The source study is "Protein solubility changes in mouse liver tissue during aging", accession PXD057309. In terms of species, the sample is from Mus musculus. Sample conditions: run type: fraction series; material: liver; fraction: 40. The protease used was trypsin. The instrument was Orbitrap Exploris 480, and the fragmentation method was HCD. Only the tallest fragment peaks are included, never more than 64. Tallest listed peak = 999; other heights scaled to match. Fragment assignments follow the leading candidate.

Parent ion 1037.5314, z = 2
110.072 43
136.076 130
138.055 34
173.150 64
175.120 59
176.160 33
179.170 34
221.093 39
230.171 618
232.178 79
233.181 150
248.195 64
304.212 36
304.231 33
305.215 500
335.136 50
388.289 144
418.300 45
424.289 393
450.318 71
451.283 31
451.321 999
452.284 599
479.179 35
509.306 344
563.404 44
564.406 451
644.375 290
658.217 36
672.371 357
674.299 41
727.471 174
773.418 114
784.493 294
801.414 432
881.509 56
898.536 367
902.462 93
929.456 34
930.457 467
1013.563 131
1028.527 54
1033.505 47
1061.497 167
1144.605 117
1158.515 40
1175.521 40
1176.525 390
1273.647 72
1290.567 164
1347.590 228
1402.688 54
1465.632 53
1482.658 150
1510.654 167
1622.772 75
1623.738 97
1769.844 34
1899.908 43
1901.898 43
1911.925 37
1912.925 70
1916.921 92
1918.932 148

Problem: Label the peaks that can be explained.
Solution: 451.321 y1 +K[TMTpro], 564.406 y2 +L, 727.471 y3 +Y, 784.493 y4 +G, 898.536 y5 +N, 1013.563 y6 +D, 1144.605 y7 +M, 1273.647 y8 +E, 1402.688 y9 +E, 1622.772 y11 +GY, 452.284 b1 +[TMTpro]-F, 509.306 b2 +G, 672.371 b3 +Y, 801.414 b4 +E, 930.457 b5 +E, 1061.497 b6 +M, 1176.525 b7 +D, 1290.567 b8 +N, 1347.590 b9 +G, 1510.654 b10 +Y, 1623.738 b11 +L, 881.509 y5-NH3, 1158.515 b7-H2O, 424.289 a1, 644.375 a3, 773.418 a4, 902.462 a5, 1033.505 a6, 1482.658 a10, 1028.527 precursor-H2O++, 221.093 int GY, 335.136 int NGY, 479.179 int GYEE, 136.076 imm Y, 305.215 intact tag

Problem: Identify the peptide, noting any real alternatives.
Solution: [TMTpro]-FGYEEMDNGYLK[TMTpro]
How sure: high